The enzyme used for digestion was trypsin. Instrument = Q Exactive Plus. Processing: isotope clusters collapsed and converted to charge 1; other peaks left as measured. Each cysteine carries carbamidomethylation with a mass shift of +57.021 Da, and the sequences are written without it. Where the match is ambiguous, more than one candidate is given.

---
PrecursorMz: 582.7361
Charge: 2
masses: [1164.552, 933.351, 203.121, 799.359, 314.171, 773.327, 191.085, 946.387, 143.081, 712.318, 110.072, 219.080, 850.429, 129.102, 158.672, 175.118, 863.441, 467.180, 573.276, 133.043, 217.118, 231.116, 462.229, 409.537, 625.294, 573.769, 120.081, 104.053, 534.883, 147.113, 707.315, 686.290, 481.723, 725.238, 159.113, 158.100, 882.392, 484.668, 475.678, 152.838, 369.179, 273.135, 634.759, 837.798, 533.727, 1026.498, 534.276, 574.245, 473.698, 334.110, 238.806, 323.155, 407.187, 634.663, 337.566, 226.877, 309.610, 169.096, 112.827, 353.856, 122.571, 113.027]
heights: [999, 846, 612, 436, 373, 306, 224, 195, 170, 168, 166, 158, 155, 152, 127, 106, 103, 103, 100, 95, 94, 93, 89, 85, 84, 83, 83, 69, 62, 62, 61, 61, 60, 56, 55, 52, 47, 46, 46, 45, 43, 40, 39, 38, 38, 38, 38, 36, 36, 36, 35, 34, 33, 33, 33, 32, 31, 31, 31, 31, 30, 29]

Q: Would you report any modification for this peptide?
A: Yes, report oxidation on M3.

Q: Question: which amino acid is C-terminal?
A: R (arginine).

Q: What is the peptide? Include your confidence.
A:
1. SMM(+15.99)SSYTADR - almost certain

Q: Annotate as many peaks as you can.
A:
y1: 175.118
y4: 462.229
y5: 625.294
y6: 712.318
y7: 799.359
y8: 946.387
y8(2+): 473.698
b2: 219.080
y8-CH4SO: 882.392
a2: 191.085
imm(M): 104.053

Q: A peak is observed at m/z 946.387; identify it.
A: Identity of m/z 946.387: y8 - the last 8 residues (MSSYTADR), charge 1+.

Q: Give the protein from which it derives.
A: Protein SON (SON, P18583), residues 1113 to 1122.

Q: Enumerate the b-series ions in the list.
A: b2.

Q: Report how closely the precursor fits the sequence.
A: Theoretical m/z 582.7366; mass error -0.9 ppm.